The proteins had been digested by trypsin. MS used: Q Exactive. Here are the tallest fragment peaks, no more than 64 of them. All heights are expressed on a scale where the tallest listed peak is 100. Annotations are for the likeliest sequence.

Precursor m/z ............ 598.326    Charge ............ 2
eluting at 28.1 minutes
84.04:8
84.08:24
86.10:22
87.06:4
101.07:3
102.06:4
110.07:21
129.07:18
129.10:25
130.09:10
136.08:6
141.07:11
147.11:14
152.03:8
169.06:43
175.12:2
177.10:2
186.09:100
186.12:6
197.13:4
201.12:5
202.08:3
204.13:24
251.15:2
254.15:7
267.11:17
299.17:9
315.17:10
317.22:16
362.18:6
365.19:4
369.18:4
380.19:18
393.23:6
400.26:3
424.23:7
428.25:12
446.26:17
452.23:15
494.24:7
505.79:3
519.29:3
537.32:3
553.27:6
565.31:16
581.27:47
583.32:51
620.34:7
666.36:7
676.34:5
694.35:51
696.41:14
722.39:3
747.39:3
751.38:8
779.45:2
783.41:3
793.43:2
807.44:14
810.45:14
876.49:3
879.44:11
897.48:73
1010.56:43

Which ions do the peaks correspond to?
- y(1), 147.11
- y(2), 204.13
- y(3), 317.22
- y(4), 446.26
- y(5), 583.32
- y(6), 696.41
- y(7), 810.45
- y(8), 897.48
- y(9), 1010.56
- y(9)^2+, 505.79
- b(2), 186.09
- b(3), 299.17
- y(1)-H2O, 129.10
- y(1)-NH3, 130.09
- y(2)-H2O, 186.12
- y(4)-H2O, 428.25
- y(5)-H2O, 565.31
- y(7)-NH3, 793.43
- b(2)-NH3, 169.06
- b(4)-NH3, 369.18
- LS internal, 201.12
- SN internal, 202.08
- IH internal, 251.15
- HE internal, 267.11
- LSN internal, 315.17
- IHE-H2O internal, 362.18
- NIH internal, 365.19
- IHE internal, 380.19
- SNIH internal, 452.23
- NIHE internal, 494.24
- immonium E-H2O, 84.04
- immonium K-NH3, 84.08
- immonium L/I, 86.10
- immonium N, 87.06
- immonium Q, 101.07
- immonium E, 102.06
- immonium H, 110.07

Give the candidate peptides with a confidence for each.
GQLSNIHEIGK (99%)

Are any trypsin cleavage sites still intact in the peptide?
Zero.

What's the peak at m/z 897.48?
You are looking at y(8) at m/z 897.48, which corresponds to the last 8 residues (SNIHEIGK), charge 1+.

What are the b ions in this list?
b2 and b3.